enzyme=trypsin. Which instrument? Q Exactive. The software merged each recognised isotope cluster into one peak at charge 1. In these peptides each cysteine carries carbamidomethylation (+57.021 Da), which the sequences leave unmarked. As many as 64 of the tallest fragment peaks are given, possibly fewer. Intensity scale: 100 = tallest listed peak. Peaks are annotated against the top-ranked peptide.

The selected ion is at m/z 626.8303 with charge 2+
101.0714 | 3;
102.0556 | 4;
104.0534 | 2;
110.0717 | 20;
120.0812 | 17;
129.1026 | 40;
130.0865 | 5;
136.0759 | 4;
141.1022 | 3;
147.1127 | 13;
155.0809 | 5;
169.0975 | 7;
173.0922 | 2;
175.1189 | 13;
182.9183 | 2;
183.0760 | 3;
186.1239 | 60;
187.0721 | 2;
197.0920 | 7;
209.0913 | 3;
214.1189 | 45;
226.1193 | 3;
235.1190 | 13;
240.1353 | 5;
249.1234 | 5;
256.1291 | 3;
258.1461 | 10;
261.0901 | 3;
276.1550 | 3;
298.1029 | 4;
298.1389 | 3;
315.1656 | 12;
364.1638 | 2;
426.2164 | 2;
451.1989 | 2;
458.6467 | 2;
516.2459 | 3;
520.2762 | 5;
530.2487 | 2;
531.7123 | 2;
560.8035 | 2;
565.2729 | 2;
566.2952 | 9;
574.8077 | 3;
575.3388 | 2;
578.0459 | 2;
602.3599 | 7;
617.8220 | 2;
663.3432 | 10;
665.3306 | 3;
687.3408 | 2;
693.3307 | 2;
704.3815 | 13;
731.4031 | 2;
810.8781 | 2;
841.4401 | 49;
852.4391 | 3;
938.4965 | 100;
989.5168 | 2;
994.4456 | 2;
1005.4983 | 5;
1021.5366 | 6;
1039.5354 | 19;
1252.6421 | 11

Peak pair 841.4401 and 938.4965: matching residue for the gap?
Peak-to-peak difference 97.0564; matches proline (P), residue mass 97.0528.

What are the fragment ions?
147.11: y1 +K
276.16: y2 +E
575.34: y5 +SLV
704.38: y6 +E
841.44: y7 +H
938.50: y8 +P
1039.54: y9 +T
520.28: y9^2+
214.12: b2 +NV
315.17: b3 +T
129.10: y1-H2O
130.09: y1-NH3
258.15: y2-H2O
1021.54: y9-H2O
560.80: y10-H2O^2+
197.09: b2-NH3
298.14: b3-NH3
186.12: a2
617.82: precursor-H2O^2+
235.12: PH internal
364.16: PHE internal
663.34: PHESLV internal
102.06: imm E
110.07: imm H

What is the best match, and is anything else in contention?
{"NVTPHESLVEK": "confident"}

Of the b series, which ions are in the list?
b2 and b3.

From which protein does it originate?
STAS domain-containing protein (Tb05.30H13.230, Q57VD7), residues 176 to 186.